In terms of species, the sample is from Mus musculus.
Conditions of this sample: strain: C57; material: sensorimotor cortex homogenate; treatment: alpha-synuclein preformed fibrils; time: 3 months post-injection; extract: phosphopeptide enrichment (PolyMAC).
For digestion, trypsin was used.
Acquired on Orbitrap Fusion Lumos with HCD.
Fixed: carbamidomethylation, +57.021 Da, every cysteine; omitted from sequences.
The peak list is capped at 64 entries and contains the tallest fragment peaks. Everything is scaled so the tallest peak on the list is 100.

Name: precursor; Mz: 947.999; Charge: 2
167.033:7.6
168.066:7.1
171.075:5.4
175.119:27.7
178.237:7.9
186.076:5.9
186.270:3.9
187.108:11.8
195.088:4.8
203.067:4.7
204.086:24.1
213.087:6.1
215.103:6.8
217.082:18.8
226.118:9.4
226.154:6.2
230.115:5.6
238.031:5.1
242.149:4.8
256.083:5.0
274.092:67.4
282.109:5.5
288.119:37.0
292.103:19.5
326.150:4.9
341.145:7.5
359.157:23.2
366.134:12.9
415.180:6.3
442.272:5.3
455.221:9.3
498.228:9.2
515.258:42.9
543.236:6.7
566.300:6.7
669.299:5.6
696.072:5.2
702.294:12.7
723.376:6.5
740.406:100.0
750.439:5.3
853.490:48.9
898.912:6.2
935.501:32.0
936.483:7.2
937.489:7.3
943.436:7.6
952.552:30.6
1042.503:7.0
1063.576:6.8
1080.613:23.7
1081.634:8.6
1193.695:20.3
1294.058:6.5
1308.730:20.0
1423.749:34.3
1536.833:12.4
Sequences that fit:
1. SEAALDDLQVLPKPQDR (confidence 0.99)
Elemental formula: C81H135N23O29 | Monoisotopic mass: 1893.9796 Da | Explained intensity: 61% | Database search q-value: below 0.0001 | Source protein: Capping protein inhibiting regulator of actin like (Cracdl, E9Q3M9) | Neutral mass: 1893.983 Da
Peak identities: 740.41: y(6) | 853.49: y(7) | 515.26: y(4) | 288.12: b(3) | 1423.75: y(12) | 952.55: y(8) | 175.12: y(1) | 1080.61: y(9) | 359.16: b(4) | 1193.70: y(10) | 1308.73: y(11) | 217.08: b(2) | 702.29: b(7) | 1536.83: y(13) | 226.12: int(PQ) | 498.23: y(4)-NH3 | 943.44: b(9) | 341.15: b(4)-H2O | 1042.50: b(10) | 1063.58: y(9)-NH3 | 723.38: y(6)-NH3 | 415.18: int(ALDD) | 226.15: int(PK) | 242.15: int(LQ)